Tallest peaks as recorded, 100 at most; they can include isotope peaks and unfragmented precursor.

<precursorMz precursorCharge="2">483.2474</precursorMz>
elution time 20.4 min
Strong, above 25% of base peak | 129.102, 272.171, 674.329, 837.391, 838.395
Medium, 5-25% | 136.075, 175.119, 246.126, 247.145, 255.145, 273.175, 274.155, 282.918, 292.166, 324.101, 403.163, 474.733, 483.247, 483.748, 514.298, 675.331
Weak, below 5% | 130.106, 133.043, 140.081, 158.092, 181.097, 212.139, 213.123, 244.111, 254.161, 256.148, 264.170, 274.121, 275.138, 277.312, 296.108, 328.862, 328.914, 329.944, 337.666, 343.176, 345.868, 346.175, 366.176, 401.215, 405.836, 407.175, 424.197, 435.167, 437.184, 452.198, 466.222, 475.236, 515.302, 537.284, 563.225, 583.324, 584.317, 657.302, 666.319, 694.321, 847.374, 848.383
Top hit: KYC[+57.0215]IEPR
Reliability: high, 99%
Other candidates: none
Molecular formula: C42H68N12O12S
Matched intensity: 77%
Bonds covered: 6 of 6
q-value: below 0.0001
Measured neutral mass: 964.480 Da
Stretches of unproven order: none
What each peak is: imm. C(cam) = 133.043 | imm. Y = 136.075 | y(1)-NH3 = 158.092 | y(1) = 175.119 | internal C[+57.0215]I-CO = 246.126 | y(2)-H2O = 254.161 | y(2)-NH3 = 255.145 | y(2)-NH3 13C = 256.148 | a(2) = 264.170 | y(2) = 272.171 | y(2) 13C = 273.175 | internal C[+57.0215]I = 274.121 | b(2)-H2O = 274.155 | b(2)-NH3 = 275.138 | b(2) = 292.166 | internal YC[+57.0215]-CO = 296.108 | internal YC[+57.0215] = 324.101 | y(5)++ = 337.666 | y(3) = 401.215 | internal C[+57.0215]IE = 403.163 | a(3) = 424.197 | b(3)-NH3 = 435.167 | internal YC[+57.0215]I = 437.184 | b(3) = 452.198 | precursor-NH3++ = 474.733 | precursor-NH3++ 13C = 475.236 | precursor++ = 483.247 | precursor++ 13C = 483.748 | y(4) = 514.298 | y(4) 13C = 515.302 | y(5)-NH3 = 657.302 | y(5) = 674.329 | y(5) 13C = 675.331 | b(5) = 694.321 | y(6) = 837.391 | y(6) 13C = 838.395

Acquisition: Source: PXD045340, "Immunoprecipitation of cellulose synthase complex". This sample is of Arabidopsis thaliana origin. Sample details: material: seedlings; genotype: expressing LTi6b-GFP; treatment: control bait LTi6b-GFP; time: 10 days old; extract: GFP-Trap immunoprecipitation, on-bead trypsin digest. enzyme=trypsin. Spectra were acquired by HCD fragmentation; the instrument was Q Exactive.